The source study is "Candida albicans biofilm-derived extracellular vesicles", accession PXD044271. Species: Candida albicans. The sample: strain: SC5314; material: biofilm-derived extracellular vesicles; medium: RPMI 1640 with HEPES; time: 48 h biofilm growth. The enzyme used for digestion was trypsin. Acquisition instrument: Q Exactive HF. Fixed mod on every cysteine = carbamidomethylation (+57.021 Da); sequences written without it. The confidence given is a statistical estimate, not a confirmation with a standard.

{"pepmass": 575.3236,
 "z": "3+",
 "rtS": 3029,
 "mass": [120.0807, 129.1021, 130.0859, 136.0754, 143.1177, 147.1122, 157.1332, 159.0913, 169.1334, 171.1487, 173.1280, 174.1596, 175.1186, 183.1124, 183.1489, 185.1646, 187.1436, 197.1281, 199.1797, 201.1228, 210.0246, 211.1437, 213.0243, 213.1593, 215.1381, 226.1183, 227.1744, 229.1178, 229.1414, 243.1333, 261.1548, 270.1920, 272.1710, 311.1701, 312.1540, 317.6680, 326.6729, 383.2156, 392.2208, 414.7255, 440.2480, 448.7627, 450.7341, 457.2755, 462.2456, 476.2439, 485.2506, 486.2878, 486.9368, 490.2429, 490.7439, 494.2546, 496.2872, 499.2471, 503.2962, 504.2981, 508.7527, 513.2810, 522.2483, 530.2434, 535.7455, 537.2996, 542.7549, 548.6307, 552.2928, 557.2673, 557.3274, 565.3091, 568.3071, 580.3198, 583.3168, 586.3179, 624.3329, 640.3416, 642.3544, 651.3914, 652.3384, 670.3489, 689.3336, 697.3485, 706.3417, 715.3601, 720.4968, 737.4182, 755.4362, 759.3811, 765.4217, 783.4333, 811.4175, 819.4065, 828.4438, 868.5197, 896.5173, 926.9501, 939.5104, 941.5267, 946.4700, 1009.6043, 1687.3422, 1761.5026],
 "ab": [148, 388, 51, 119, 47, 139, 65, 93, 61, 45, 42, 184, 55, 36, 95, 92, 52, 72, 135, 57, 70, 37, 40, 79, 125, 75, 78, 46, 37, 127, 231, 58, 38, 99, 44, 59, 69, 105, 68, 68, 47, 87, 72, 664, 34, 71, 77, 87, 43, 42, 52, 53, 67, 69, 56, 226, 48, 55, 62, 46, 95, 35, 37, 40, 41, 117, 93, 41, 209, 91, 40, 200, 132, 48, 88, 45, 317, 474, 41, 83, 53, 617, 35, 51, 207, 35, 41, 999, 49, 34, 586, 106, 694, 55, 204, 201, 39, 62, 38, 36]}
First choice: RIPESSLLLEEPVNK [0.99]
Formula: C76H130N20O25 | Error: -1.5 ppm | Share of listed intensity explained: 68% | Bond coverage: 11 of 14 | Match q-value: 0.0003 | Source protein: Corticosteroid-binding protein (CBP1, P31225) | Species: Candida albicans | Order not shown by the fragments: R1-I2, P3-E4, P12-V13
Fragment ions: [(147.1122, "y1"), (261.1548, "y2"), (457.2755, "y4"), (229.1414, "y4^2"), (586.3179, "y5"), (715.3601, "y6"), (828.4438, "y7"), (414.7255, "y7^2"), (941.5267, "y8"), (270.1920, "b2"), (496.2872, "b4"), (583.3168, "b5"), (670.3489, "b6"), (783.4333, "b7"), (392.2208, "b7^2"), (896.5173, "b8"), (448.7627, "b8^2"), (1009.6043, "b9"), (129.1021, "y1-H2O"), (130.0859, "y1-NH3"), (440.2480, "y4-NH3"), (568.3071, "y5-H2O"), (697.3485, "y6-H2O"), (811.4175, "y7-NH3"), (175.1186, "b3-H2O^2"), (565.3091, "b5-H2O"), (652.3384, "b6-H2O"), (326.6729, "b6-H2O^2"), (765.4217, "b7-H2O"), (383.2156, "b7-H2O^2"), (642.3544, "a6"), (755.4362, "a7"), (868.5197, "a8"), (169.1334, "int PV-CO"), (173.1280, "int SL-CO"), (183.1124, "int SL-H2O"), (183.1489, "int IP-CO"), (197.1281, "int PV"), (199.1797, "int LL-CO"), (201.1228, "int SL"), (211.1437, "int IP"), (215.1381, "int LE-CO"), (227.1744, "int LL"), (243.1333, "int LE"), (311.1701, "int PVN")]